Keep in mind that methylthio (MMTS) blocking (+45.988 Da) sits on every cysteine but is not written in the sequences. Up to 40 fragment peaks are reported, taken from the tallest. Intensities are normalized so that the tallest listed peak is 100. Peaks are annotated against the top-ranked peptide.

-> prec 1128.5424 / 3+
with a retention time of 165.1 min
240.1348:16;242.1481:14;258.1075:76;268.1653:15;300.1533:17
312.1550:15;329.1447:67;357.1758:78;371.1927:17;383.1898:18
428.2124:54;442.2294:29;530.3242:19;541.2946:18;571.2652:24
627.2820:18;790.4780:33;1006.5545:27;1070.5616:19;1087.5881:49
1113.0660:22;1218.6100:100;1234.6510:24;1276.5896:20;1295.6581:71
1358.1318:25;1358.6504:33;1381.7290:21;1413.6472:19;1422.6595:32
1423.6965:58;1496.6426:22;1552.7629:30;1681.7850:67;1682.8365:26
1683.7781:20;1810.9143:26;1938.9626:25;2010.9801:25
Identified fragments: [(530.3242, "y4"), (790.4780, "y6"), (1006.5545, "y8"), (1295.6581, "y11"), (1423.6965, "y12"), (1552.7629, "y13"), (1681.7850, "y14"), (1938.9626, "y16"), (1218.6100, "y21++"), (242.1481, "b3"), (357.1758, "b4"), (428.2124, "b5"), (541.2946, "b6"), (1413.6472, "y24-NH3++"), (258.1075, "int EQ"), (300.1533, "int DAL"), (329.1447, "int AADA"), (371.1927, "int ADAL")]
Assignment: VAADALEYDPDTIAEKEEQGTMSEFIELLR (90%)
Molecular formula: C147H231N35O54S; Monoisotopic mass: 3382.6126 Da; Precursor mass error: -2.1 ppm; Matched intensity: 61%; Bonds covered: 13 of 29; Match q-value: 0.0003; Order taken from the database: V1-A3, E7-D9, P10-A14, E15-K16, G20-M22, S23-E24, F25-I26, E27-R30

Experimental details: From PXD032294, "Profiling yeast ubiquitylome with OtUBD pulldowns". This one is from Saccharomyces cerevisiae. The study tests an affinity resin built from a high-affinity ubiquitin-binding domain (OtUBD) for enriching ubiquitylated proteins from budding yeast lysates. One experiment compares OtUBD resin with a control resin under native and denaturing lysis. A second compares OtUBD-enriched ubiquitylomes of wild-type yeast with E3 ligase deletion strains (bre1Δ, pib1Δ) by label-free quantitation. Conditions of this sample: material: whole cell lysate, affinity pulldown eluate; medium: YPD; time: mid-exponential phase. Protein digestion was performed with trypsin. The instrument used was Q Exactive.